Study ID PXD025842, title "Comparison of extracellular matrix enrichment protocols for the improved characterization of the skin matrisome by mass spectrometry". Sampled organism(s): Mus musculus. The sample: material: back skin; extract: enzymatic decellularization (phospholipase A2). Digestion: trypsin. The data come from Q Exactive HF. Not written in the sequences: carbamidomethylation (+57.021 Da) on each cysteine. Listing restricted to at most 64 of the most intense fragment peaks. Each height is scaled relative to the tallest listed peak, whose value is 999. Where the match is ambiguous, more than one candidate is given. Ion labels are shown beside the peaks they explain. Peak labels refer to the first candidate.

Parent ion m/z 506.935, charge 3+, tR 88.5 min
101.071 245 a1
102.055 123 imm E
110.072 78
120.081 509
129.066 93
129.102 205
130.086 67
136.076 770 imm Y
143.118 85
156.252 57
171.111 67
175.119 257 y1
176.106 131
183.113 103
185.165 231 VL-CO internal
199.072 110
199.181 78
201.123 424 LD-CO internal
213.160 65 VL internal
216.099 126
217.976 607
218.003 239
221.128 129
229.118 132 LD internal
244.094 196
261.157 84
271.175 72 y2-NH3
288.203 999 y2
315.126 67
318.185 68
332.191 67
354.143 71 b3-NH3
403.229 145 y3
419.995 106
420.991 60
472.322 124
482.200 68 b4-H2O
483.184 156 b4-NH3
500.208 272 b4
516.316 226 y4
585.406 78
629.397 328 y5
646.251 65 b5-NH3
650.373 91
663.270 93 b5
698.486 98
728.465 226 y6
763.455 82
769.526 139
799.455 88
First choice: QNQEYQVLLDIR
Confidence: 0.99
PTMs: none
Matched intensity: 55%
Bonds covered: 8 of 11
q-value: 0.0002
Organism: Mus musculus
Stretches of unproven order: Q1-E4